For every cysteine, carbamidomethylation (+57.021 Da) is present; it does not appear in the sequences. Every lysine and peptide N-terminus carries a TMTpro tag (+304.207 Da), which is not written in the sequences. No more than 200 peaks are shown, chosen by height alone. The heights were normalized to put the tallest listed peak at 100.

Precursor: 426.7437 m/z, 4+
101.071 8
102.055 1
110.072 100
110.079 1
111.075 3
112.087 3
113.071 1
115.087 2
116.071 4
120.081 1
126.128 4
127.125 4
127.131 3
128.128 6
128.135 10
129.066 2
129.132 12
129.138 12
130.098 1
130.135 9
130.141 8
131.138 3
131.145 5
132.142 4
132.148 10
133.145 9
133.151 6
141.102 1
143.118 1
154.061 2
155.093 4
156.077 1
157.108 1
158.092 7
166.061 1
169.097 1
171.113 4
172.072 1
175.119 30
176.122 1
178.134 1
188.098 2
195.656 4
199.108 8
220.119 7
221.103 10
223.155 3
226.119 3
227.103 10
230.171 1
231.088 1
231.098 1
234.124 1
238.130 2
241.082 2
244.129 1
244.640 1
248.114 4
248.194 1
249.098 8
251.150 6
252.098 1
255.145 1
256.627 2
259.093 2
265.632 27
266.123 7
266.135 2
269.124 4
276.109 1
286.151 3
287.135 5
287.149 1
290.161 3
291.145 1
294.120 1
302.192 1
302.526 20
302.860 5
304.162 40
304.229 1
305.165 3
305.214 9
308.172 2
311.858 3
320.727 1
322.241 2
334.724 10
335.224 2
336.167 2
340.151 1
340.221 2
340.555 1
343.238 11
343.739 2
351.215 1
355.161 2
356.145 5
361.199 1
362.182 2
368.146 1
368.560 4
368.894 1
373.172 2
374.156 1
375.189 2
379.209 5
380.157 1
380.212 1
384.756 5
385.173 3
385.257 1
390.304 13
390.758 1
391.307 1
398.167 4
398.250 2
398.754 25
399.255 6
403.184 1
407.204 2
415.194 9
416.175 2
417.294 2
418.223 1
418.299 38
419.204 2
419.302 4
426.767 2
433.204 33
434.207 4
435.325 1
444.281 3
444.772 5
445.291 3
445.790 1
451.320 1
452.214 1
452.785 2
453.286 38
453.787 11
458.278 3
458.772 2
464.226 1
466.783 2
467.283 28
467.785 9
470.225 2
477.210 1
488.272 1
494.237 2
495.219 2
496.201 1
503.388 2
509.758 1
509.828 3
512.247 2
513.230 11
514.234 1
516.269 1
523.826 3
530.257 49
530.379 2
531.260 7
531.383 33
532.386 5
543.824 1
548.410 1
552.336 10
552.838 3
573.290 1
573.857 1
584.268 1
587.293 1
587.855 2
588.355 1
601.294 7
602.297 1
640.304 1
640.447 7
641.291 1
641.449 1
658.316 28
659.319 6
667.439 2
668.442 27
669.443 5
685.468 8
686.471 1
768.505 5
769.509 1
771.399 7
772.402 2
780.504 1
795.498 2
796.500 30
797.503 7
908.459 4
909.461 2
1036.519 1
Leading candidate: ILHQHLGAPEER - 99%
Formula: C69[13C]7H123N21[15N]2O21; Calculated monoisotopic mass: 1702.9439 Da; Mass error: +1.0 ppm; Matched intensity: 78%; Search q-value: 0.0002; From protein: Myoferlin (MYOF, Q9NZM1); Organism: Homo sapiens; Measured neutral mass: 1702.946 Da; Residues the ladder does not order: none
Annotated peaks: 101.071 is Imm-Q | 102.055 is Imm-E | 110.072 is Imm-H | 111.075 is Imm-H M+1 | 112.087 is Imm-R-NH3 | 126.128 is tag reporter | 127.125 is tag reporter | 127.131 is tag reporter | 128.128 is tag reporter | 128.135 is tag reporter | 129.066 is GA internal | 129.132 is tag reporter | 129.138 is tag reporter | 130.135 is tag reporter | 130.141 is tag reporter | 131.138 is tag reporter | 131.145 is tag reporter | 132.142 is tag reporter | 132.148 is tag reporter | 133.145 is tag reporter | 133.151 is tag reporter | 141.102 is AP-CO internal | 143.118 is LG-CO internal | 157.108 is y1-H2O | 158.092 is y1-NH3 | 169.097 is AP internal | 171.113 is LG internal | 175.119 is y1 | 176.122 is y1 M+1 | 199.108 is PE-CO internal | 223.155 is LH-CO internal | 226.119 is GAP internal | 227.103 is PE internal | 231.098 is EE-CO internal | 238.130 is HQ-CO internal | 241.082 is EE-H2O internal | 251.150 is LH internal | 256.627 is y4-H2O^2+ | 259.093 is EE internal | 265.632 is y4^2+ | 266.123 is HQ internal | 266.135 is y4^2+ M+1 | 286.151 is y2-H2O | 287.135 is y2-NH3 | 304.162 is y2 | 305.165 is y2 M+1 | 305.214 is tag ion | 308.172 is HLG internal | 311.858 is b5^3+ | 334.724 is b3^2+ | 335.224 is b3^2+ M+1 | 355.161 is GAPE internal | 356.145 is PEE internal | 368.560 is b7^3+ | 368.894 is b7^3+ M+1 | 379.209 is LHQ internal | 380.212 is LHQ internal M+1 | 390.304 is a1 | 391.307 is a1 M+1 | 398.754 is b4^2+ | 399.255 is b4^2+ M+1 | 403.184 is HQH internal | 415.194 is y3-H2O | 416.175 is y3-NH3 | 418.299 is b1 | 419.302 is b1 M+1 | 433.204 is y3 | 434.207 is y3 M+1 | 458.278 is b5-H2O^2+ | 458.772 is b5-NH3^2+ | 467.283 is b5^2+ | 467.785 is b5^2+ M+1 | 503.388 is a2 | 509.758 is y9-H2O^2+ | 512.247 is y4-H2O | 513.230 is y4-NH3 | 514.234 is y4-NH3 M+1 | 516.269 is LHQH internal | 523.826 is b6^2+ | 530.257 is y4 | 531.260 is y4 M+1 | 531.383 is b2 | 532.386 is b2 M+1 | 543.824 is b7-NH3^2+ | 552.336 is b7^2+ | 552.838 is b7^2+ M+1 | 584.268 is y5-NH3 | 587.293 is y10^2+ | 587.855 is b8^2+ | 588.355 is b8^2+ M+1 | 601.294 is y5 | 602.297 is y5 M+1 | 640.304 is y6-H2O | 640.447 is a3 | 641.291 is y6-NH3 | 641.449 is a3 M+1 | 658.316 is y6 | 659.319 is y6 M+1 | 668.442 is b3 | 669.443 is b3 M+1 | 768.505 is a4 | 769.509 is a4 M+1 | 771.399 is y7 | 772.402 is y7 M+1 | 796.500 is b4 | 797.503 is b4 M+1 | 908.459 is y8 | 909.461 is y8 M+1 | 1036.519 is y9

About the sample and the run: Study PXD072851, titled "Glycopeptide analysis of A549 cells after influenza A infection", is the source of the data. Experimental condition: organism: Homo sapiens; influenza A virus; strain: A549; material: cells; fraction: F14. Peptides were produced with trypsin as the protease. The data were collected using HCD fragmentation.